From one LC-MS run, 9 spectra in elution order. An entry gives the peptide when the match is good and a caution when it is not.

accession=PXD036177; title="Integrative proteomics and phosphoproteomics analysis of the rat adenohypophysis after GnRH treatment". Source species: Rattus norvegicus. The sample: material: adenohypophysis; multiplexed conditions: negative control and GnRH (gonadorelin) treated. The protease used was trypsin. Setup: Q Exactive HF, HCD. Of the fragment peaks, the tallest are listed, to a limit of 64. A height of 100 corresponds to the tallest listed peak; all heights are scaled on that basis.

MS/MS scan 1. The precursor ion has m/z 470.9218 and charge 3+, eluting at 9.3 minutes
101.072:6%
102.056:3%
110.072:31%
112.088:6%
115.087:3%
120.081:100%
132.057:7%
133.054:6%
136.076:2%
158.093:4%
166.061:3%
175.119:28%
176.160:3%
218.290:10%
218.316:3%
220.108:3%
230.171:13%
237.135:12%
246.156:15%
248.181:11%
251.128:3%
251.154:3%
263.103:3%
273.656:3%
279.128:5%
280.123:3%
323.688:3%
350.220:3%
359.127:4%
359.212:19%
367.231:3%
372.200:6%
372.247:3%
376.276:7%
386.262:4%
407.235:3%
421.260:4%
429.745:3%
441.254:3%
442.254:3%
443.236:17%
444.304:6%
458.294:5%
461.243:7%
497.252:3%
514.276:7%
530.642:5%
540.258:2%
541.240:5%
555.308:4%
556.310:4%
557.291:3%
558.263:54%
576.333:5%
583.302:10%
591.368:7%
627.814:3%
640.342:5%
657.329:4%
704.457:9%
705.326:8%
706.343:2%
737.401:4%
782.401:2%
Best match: (+229.16)-RC(+57.02)QPPAPEAR (uncertain, 60%)
Assigned peaks:
101.072:6% <imm(Q)>
102.056:3% <imm(E)>
110.072:31% <unknown>
112.088:6% <imm(R-NH3)>
115.087:3% <unknown>
120.081:100% <unknown>
132.057:7% <unknown>
133.054:6% <unknown>
136.076:2% <unknown>
158.093:4% <y1-NH3>
166.061:3% <unknown>
175.119:28% <y1>
176.160:3% <unknown>
218.290:10% <unknown>
218.316:3% <unknown>
220.108:3% <unknown>
230.171:13% <tag ion>
237.135:12% <unknown>
246.156:15% <y2>
248.181:11% <unknown>
251.128:3% <unknown>
251.154:3% <unknown>
263.103:3% <unknown>
273.656:3% <b2²⁺>
279.128:5% <unknown>
280.123:3% <unknown>
323.688:3% <unknown>
350.220:3% <unknown>
359.127:4% <unknown>
359.212:19% <unknown>
367.231:3% <unknown>
372.200:6% <unknown>
372.247:3% <unknown>
376.276:7% <unknown>
386.262:4% <unknown>
407.235:3% <unknown>
421.260:4% <unknown>
429.745:3% <unknown>
441.254:3% <unknown>
442.254:3% <unknown>
443.236:17% <unknown>
444.304:6% <unknown>
458.294:5% <unknown>
461.243:7% <unknown>
497.252:3% <unknown>
514.276:7% <unknown>
530.642:5% <unknown>
540.258:2% <unknown>
541.240:5% <unknown>
555.308:4% <unknown>
556.310:4% <unknown>
557.291:3% <unknown>
558.263:54% <unknown>
576.333:5% <unknown>
583.302:10% <b8²⁺>
591.368:7% <unknown>
627.814:3% <unknown>
640.342:5% <y6>
657.329:4% <b3-NH3>
704.457:9% <unknown>
705.326:8% <unknown>
706.343:2% <unknown>
737.401:4% <y7>
782.401:2% <unknown>

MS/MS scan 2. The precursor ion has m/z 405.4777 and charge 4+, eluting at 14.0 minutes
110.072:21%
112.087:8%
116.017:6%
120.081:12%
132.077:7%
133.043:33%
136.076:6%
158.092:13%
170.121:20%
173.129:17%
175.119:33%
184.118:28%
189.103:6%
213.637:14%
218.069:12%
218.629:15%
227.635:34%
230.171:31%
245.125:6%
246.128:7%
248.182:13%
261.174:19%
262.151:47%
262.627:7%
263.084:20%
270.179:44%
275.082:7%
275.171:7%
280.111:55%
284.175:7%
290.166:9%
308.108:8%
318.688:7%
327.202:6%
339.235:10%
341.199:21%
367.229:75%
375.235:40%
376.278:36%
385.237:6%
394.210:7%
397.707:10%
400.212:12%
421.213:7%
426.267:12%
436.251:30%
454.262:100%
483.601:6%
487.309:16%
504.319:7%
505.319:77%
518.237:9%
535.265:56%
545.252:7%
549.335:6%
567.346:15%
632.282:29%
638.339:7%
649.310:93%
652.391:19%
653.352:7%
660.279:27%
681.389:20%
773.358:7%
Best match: unassigned

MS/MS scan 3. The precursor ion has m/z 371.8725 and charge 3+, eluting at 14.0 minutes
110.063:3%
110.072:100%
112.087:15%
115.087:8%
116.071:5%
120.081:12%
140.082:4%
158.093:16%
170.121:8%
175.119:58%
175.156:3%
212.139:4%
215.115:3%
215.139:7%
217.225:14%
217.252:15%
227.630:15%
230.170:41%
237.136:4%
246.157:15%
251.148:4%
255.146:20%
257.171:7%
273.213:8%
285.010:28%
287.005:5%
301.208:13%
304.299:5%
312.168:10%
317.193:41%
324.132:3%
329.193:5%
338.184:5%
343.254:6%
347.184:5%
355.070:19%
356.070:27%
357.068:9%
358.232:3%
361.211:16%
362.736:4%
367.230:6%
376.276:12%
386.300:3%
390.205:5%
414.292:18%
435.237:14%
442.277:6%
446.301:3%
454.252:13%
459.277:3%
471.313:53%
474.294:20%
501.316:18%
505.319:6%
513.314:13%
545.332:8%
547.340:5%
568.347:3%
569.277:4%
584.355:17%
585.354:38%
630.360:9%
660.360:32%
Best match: (+229.16)-MLADHAAR (secure, 99%)
Calculated mass: 1112.5964 Da; Termini: one end was not made by the enzyme
Assigned peaks:
110.063:3% <unknown>
110.072:100% <imm(H)>
112.087:15% <imm(R-NH3)>
115.087:8% <unknown>
116.071:5% <unknown>
120.081:12% <unknown>
140.082:4% <unknown>
158.093:16% <y1-NH3>
170.121:8% <unknown>
175.119:58% <y1>
175.156:3% <unknown>
212.139:4% <unknown>
215.115:3% <unknown>
215.139:7% <unknown>
217.225:14% <unknown>
217.252:15% <unknown>
227.630:15% <y4²⁺>
230.170:41% <tag ion>
237.136:4% <unknown>
246.157:15% <y2>
251.148:4% <unknown>
255.146:20% <unknown>
257.171:7% <unknown>
273.213:8% <unknown>
285.010:28% <unknown>
287.005:5% <unknown>
301.208:13% <unknown>
304.299:5% <unknown>
312.168:10% <unknown>
317.193:41% <y3>
324.132:3% <int(ADH)>
329.193:5% <unknown>
338.184:5% <unknown>
343.254:6% <unknown>
347.184:5% <unknown>
355.070:19% <unknown>
356.070:27% <unknown>
357.068:9% <unknown>
358.232:3% <unknown>
361.211:16% <b1>
362.736:4% <unknown>
367.230:6% <unknown>
376.276:12% <unknown>
386.300:3% <unknown>
390.205:5% <b5-H2O²⁺>
414.292:18% <unknown>
435.237:14% <unknown>
442.277:6% <unknown>
446.301:3% <a2>
454.252:13% <y4>
459.277:3% <unknown>
471.313:53% <unknown>
474.294:20% <b2>
501.316:18% <unknown>
505.319:6% <unknown>
513.314:13% <unknown>
545.332:8% <b3>
547.340:5% <unknown>
568.347:3% <unknown>
569.277:4% <y5>
584.355:17% <unknown>
585.354:38% <unknown>
630.360:9% <unknown>
660.360:32% <b4>

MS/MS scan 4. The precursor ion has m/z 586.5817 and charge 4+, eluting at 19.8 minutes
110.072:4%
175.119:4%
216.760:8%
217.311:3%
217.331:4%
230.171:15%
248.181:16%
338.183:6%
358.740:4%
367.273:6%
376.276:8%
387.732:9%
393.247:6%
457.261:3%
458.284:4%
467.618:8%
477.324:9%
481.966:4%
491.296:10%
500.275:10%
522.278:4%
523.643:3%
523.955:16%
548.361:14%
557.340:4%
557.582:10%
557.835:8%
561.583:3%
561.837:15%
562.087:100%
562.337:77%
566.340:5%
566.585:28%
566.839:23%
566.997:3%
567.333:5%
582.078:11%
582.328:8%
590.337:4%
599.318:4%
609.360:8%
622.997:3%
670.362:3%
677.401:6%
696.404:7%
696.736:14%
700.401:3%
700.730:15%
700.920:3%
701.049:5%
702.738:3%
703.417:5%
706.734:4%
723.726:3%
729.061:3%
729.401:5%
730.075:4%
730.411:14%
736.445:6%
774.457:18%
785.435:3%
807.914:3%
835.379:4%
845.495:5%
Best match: (+229.16)-K(+229.16)ES(+79.97)K(+229.16)EEAPEATK(+229.16) (secure, 98%)
Calculated mass: 2342.2906 Da
Assigned peaks:
110.072:4% <unknown>
175.119:4% <unknown>
216.760:8% <unknown>
217.311:3% <unknown>
217.331:4% <unknown>
230.171:15% <tag ion>
248.181:16% <unknown>
338.183:6% <unknown>
358.740:4% <b2²⁺>
367.273:6% <unknown>
376.276:8% <y1>
387.732:9% <y5²⁺>
393.247:6% <b3-H3PO4²⁺>
457.261:3% <b5³⁺>
458.284:4% <unknown>
467.618:8% <unknown>
477.324:9% <y2>
481.966:4% <unknown>
491.296:10% <unknown>
500.275:10% <b6³⁺>
522.278:4% <unknown>
523.643:3% <unknown>
523.955:16% <b7³⁺>
548.361:14% <y3>
557.340:4% <unknown>
557.582:10% <unknown>
557.835:8% <unknown>
561.583:3% <unknown>
561.837:15% <unknown>
562.087:100% <parent-H3PO4⁴⁺>
562.337:77% <parent-H3PO4⁴⁺+i>
566.340:5% <unknown>
566.585:28% <unknown>
566.839:23% <unknown>
566.997:3% <unknown>
567.333:5% <unknown>
582.078:11% <parent-H2O⁴⁺>
582.328:8% <parent-NH3⁴⁺>
590.337:4% <unknown>
599.318:4% <b9³⁺>
609.360:8% <unknown>
622.997:3% <b10³⁺>
670.362:3% <unknown>
677.401:6% <y4>
696.404:7% <unknown>
696.736:14% <unknown>
700.401:3% <unknown>
700.730:15% <unknown>
700.920:3% <b6-H3PO4²⁺>
701.049:5% <unknown>
702.738:3% <unknown>
703.417:5% <unknown>
706.734:4% <unknown>
723.726:3% <unknown>
729.061:3% <unknown>
729.401:5% <unknown>
730.075:4% <unknown>
730.411:14% <unknown>
736.445:6% <b7-H3PO4²⁺>
774.457:18% <y5>
785.435:3% <b7²⁺>
807.914:3% <unknown>
835.379:4% <unknown>
845.495:5% <y6>

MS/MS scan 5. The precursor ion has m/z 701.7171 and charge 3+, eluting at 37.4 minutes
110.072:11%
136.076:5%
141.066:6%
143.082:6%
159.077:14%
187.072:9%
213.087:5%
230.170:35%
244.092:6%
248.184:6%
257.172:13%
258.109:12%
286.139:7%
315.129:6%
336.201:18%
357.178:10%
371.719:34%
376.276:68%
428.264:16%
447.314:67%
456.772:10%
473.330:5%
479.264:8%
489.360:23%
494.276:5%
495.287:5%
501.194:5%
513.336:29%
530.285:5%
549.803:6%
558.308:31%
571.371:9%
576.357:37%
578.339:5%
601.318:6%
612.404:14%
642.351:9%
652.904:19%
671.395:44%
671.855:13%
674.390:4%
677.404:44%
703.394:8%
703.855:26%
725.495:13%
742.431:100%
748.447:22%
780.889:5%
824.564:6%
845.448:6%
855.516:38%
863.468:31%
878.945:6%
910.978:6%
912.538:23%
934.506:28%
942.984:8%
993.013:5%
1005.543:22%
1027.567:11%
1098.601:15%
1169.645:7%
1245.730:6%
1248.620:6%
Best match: (+229.16)-EAQLALGN(+0.98)AAADATEAK(+229.16) (secure, 99%)
Calculated mass: 2102.1261 Da
Assigned peaks:
110.072:11% <unknown>
136.076:5% <unknown>
141.066:6% <unknown>
143.082:6% <int(AA)>
159.077:14% <int(N(+0.98)A-CO)>
187.072:9% <int(N(+0.98)A)>
213.087:5% <unknown>
230.170:35% <tag ion>
244.092:6% <int(GN(+0.98)A)>
248.184:6% <unknown>
257.172:13% <unknown>
258.109:12% <int(N(+0.98)AA)>
286.139:7% <int(LGN(+0.98))>
315.129:6% <int(GN(+0.98)AA)>
336.201:18% <unknown>
357.178:10% <int(ALGN(+0.98))>
371.719:34% <unknown>
376.276:68% <y1>
428.264:16% <unknown>
447.314:67% <y2>
456.772:10% <unknown>
473.330:5% <unknown>
479.264:8% <unknown>
489.360:23% <unknown>
494.276:5% <unknown>
495.287:5% <unknown>
501.194:5% <unknown>
513.336:29% <unknown>
530.285:5% <y9-NH3²⁺>
549.803:6% <unknown>
558.308:31% <b3>
571.371:9% <unknown>
576.357:37% <y3>
578.339:5% <unknown>
601.318:6% <unknown>
612.404:14% <unknown>
642.351:9% <unknown>
652.904:19% <unknown>
671.395:44% <b4>
671.855:13% <unknown>
674.390:4% <unknown>
677.404:44% <y4>
703.394:8% <unknown>
703.855:26% <unknown>
725.495:13% <unknown>
742.431:100% <b5>
748.447:22% <y5>
780.889:5% <unknown>
824.564:6% <unknown>
845.448:6% <unknown>
855.516:38% <b6>
863.468:31% <y6>
878.945:6% <unknown>
910.978:6% <unknown>
912.538:23% <b7>
934.506:28% <y7>
942.984:8% <unknown>
993.013:5% <unknown>
1005.543:22% <y8>
1027.567:11% <b8>
1098.601:15% <b9>
1169.645:7% <b10>
1245.730:6% <unknown>
1248.620:6% <y11>

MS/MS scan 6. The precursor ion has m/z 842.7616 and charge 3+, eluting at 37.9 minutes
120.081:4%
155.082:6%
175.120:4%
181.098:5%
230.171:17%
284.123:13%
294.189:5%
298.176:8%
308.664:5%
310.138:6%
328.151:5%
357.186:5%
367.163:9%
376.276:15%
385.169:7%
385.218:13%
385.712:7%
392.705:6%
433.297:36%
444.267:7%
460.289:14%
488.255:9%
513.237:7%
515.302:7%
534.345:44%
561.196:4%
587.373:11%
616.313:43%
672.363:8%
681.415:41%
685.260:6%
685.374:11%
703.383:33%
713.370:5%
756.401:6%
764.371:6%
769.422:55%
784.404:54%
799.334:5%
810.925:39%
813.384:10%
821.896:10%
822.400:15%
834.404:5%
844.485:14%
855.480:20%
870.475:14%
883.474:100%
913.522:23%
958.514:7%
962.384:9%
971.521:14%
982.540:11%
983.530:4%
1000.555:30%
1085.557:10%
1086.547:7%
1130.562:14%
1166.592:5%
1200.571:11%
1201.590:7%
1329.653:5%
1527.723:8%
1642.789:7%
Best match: (+229.16)-EEQPAVPGETQGDNYFTGK(+229.16) as its M+1 isotope (secure, 99%)
Calculated mass: 2524.2487 Da
Assigned peaks:
120.081:4% <imm(F)>
155.082:6% <int(PG)>
175.120:4% <unknown>
181.098:5% <unknown>
230.171:17% <tag ion>
284.123:13% <int(PGE)>
294.189:5% <unknown>
298.176:8% <unknown>
308.664:5% <unknown>
310.138:6% <unknown>
328.151:5% <unknown>
357.186:5% <unknown>
367.163:9% <unknown>
376.276:15% <y1>
385.169:7% <int(PGET)>
385.218:13% <unknown>
385.712:7% <unknown>
392.705:6% <unknown>
433.297:36% <y2>
444.267:7% <unknown>
460.289:14% <unknown>
488.255:9% <b2>
513.237:7% <unknown>
515.302:7% <unknown>
534.345:44% <y3>
561.196:4% <unknown>
587.373:11% <unknown>
616.313:43% <b3>
672.363:8% <unknown>
681.415:41% <y4>
685.260:6% <unknown>
685.374:11% <a4>
703.383:33% <unknown>
713.370:5% <b4>
756.401:6% <unknown>
764.371:6% <y12-H2O²⁺>
769.422:55% <unknown>
784.404:54% <b5>
799.334:5% <unknown>
810.925:39% <unknown>
813.384:10% <y13-NH3²⁺>
821.896:10% <y13²⁺>
822.400:15% <y13²⁺+i>
834.404:5% <unknown>
844.485:14% <y5>
855.480:20% <a6>
870.475:14% <unknown>
883.474:100% <b6>
913.522:23% <unknown>
958.514:7% <y6>
962.384:9% <unknown>
971.521:14% <unknown>
982.540:11% <unknown>
983.530:4% <unknown>
1000.555:30% <unknown>
1085.557:10% <unknown>
1086.547:7% <unknown>
1130.562:14% <y8>
1166.592:5% <b9>
1200.571:11% <unknown>
1201.590:7% <unknown>
1329.653:5% <unknown>
1527.723:8% <y12-H2O>
1642.789:7% <y13>

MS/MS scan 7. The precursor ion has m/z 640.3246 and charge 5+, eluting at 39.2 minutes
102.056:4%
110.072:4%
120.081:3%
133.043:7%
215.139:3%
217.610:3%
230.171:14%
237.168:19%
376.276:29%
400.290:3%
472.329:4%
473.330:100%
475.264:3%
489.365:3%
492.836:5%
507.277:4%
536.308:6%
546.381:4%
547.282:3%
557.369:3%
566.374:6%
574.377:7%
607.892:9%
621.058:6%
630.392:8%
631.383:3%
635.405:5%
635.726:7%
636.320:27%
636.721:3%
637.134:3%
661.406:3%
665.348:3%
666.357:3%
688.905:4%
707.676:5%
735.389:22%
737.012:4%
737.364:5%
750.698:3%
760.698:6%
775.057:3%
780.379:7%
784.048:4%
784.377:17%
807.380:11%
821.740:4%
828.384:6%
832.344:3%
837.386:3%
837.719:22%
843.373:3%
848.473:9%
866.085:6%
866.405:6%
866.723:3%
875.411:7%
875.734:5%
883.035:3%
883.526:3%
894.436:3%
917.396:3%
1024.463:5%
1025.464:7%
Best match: (+229.16)-YNEVLTQC(+57.02)C(+57.02)TESDK(+229.16)AAC(+57.02)LTPK(+229.16) with a sodium ion in place of a proton (+21.982 Da) (unlocalised) (uncertain, 40%)
Assigned peaks:
102.056:4% <imm(E)>
110.072:4% <unknown>
120.081:3% <unknown>
133.043:7% <imm(C(cam))>
215.139:3% <int(LT)>
217.610:3% <unknown>
230.171:14% <tag ion>
237.168:19% <y2²⁺>
376.276:29% <y1>
400.290:3% <unknown>
472.329:4% <unknown>
473.330:100% <y2>
475.264:3% <unknown>
489.365:3% <unknown>
492.836:5% <unknown>
507.277:4% <b2>
536.308:6% <unknown>
546.381:4% <unknown>
547.282:3% <unknown>
557.369:3% <unknown>
566.374:6% <unknown>
574.377:7% <y3>
607.892:9% <unknown>
621.058:6% <unknown>
630.392:8% <unknown>
631.383:3% <unknown>
635.405:5% <unknown>
635.726:7% <unknown>
636.320:27% <b3>
636.721:3% <parent-H2O⁵⁺>
637.134:3% <unknown>
661.406:3% <unknown>
665.348:3% <unknown>
666.357:3% <unknown>
688.905:4% <unknown>
707.676:5% <y14³⁺>
735.389:22% <b4>
737.012:4% <unknown>
737.364:5% <unknown>
750.698:3% <unknown>
760.698:6% <unknown>
775.057:3% <unknown>
780.379:7% <unknown>
784.048:4% <y16³⁺>
784.377:17% <unknown>
807.380:11% <unknown>
821.740:4% <y17³⁺>
828.384:6% <unknown>
832.344:3% <unknown>
837.386:3% <unknown>
837.719:22% <unknown>
843.373:3% <unknown>
848.473:9% <b5>
866.085:6% <unknown>
866.405:6% <unknown>
866.723:3% <unknown>
875.411:7% <unknown>
875.734:5% <unknown>
883.035:3% <unknown>
883.526:3% <unknown>
894.436:3% <unknown>
917.396:3% <unknown>
1024.463:5% <unknown>
1025.464:7% <unknown>

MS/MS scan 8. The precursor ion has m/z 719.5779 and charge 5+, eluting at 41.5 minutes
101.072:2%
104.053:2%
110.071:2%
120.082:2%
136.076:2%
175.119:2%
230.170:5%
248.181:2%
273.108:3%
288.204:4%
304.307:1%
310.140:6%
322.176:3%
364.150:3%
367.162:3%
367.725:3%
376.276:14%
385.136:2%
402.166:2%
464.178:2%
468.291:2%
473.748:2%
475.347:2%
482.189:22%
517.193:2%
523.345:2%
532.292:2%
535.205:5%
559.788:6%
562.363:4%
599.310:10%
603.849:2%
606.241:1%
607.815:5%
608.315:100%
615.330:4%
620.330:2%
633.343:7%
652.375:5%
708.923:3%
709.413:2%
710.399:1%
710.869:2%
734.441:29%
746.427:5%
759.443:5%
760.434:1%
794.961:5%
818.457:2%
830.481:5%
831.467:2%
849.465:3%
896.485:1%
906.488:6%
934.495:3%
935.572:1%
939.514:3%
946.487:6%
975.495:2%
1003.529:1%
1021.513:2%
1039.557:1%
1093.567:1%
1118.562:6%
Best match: (+229.16)-NTSTINN(+0.98)GTQQQAQSMAATIK(+229.16)PGDDWK(+229.16) (probable, 85%); or (+229.16)-NTSTIN(+0.98)NGTQQQAQSMAATIK(+229.16)PGDDWK(+229.16) (outside chance, 10%)
Calculated mass: 3592.8400 Da
Assigned peaks (first sequence):
101.072:2% <imm(Q)>
104.053:2% <imm(M)>
110.071:2% <unknown>
120.082:2% <unknown>
136.076:2% <unknown>
175.119:2% <unknown>
230.170:5% <tag ion>
248.181:2% <unknown>
273.108:3% <unknown>
288.204:4% <unknown>
304.307:1% <unknown>
310.140:6% <unknown>
322.176:3% <unknown>
364.150:3% <unknown>
367.162:3% <unknown>
367.725:3% <unknown>
376.276:14% <y1>
385.136:2% <int(PGDD)>
402.166:2% <int(N(+0.98)GTQ)>
464.178:2% <unknown>
468.291:2% <unknown>
473.748:2% <y6²⁺>
475.347:2% <unknown>
482.189:22% <unknown>
517.193:2% <unknown>
523.345:2% <unknown>
532.292:2% <b3>
535.205:5% <unknown>
559.788:6% <unknown>
562.363:4% <y2>
599.310:10% <unknown>
603.849:2% <unknown>
606.241:1% <unknown>
607.815:5% <unknown>
608.315:100% <unknown>
615.330:4% <b4-H2O>
620.330:2% <unknown>
633.343:7% <b4>
652.375:5% <y7²⁺>
708.923:3% <y8²⁺>
709.413:2% <unknown>
710.399:1% <unknown>
710.869:2% <unknown>
734.441:29% <unknown>
746.427:5% <b5>
759.443:5% <y9²⁺>
760.434:1% <unknown>
794.961:5% <y10²⁺>
818.457:2% <unknown>
830.481:5% <y11²⁺>
831.467:2% <unknown>
849.465:3% <unknown>
896.485:1% <unknown>
906.488:6% <unknown>
934.495:3% <unknown>
935.572:1% <unknown>
939.514:3% <y13²⁺>
946.487:6% <y6>
975.495:2% <b7>
1003.529:1% <y14²⁺>
1021.513:2% <y24³⁺>
1039.557:1% <unknown>
1093.567:1% <unknown>
1118.562:6% <unknown>

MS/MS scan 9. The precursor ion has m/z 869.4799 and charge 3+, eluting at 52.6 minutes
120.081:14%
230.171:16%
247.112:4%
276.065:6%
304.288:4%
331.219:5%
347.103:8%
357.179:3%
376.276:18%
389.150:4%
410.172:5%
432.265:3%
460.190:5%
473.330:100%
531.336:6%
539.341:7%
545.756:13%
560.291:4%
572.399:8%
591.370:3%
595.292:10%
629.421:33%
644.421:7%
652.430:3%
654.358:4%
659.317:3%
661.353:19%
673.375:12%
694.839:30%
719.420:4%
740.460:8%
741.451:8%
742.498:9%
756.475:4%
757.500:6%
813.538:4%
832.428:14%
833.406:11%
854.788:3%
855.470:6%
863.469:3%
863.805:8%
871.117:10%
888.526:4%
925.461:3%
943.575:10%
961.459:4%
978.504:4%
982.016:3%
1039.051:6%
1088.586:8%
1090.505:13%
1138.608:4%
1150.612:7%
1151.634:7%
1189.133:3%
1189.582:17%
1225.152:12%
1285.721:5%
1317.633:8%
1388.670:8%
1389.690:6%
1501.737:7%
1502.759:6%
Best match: none found